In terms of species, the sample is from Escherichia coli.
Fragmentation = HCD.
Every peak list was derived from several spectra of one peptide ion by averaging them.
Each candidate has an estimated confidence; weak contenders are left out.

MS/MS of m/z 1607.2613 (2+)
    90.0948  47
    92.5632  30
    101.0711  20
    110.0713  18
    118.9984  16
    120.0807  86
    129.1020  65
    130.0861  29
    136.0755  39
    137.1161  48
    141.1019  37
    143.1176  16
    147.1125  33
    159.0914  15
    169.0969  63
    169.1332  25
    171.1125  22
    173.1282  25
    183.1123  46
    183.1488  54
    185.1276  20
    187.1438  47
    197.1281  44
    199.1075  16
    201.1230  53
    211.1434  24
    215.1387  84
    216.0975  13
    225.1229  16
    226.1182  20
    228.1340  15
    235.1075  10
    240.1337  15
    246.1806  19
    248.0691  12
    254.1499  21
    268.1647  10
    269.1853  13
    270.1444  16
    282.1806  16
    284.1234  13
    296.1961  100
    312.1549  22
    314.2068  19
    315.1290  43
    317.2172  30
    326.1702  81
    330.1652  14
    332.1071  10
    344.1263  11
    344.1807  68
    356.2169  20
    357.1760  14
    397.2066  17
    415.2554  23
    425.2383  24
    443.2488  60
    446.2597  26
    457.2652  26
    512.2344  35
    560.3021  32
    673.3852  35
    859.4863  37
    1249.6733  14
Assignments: y1 = 147.1125, y2 = 246.1806, y3 = 317.2172, y4 = 446.2597, y5 = 560.3021, y6 = 673.3852, y8 = 859.4863, y11 = 1249.6733, b2 = 201.1230, b3 = 314.2068, b4 = 443.2488, y1-H2O = 129.1020, y1-NH3 = 130.0861, b2-H2O = 183.1123, b3-H2O = 296.1961, b4-H2O = 425.2383, a2 = 173.1282, a4 = 415.2554, SGC internal = 248.0691, ELS-H2O internal = 312.1549, NEA internal = 315.1290, PID internal = 326.1702, ELS internal = 330.1652, CPM internal = 332.1071, PMD internal = 344.1263, TLE internal = 344.1807, LEL internal = 356.2169, LNE internal = 357.1760, PIDA internal = 397.2066, TLEL internal = 457.2652, PIDAN(deam) internal = 512.2344, immonium F = 120.0807
Ranking:
- VTLELSGCPIDAN(deam)GFCPMDKFDSVLNEAVK	fairly high, 90%
Modified residues: deamidation on N13 | Elemental formula: C140H221N33O47S3 | Monoisotopic mass: 3212.5080 Da | Intensity explained: 57% | Bonds covered: 11 of 29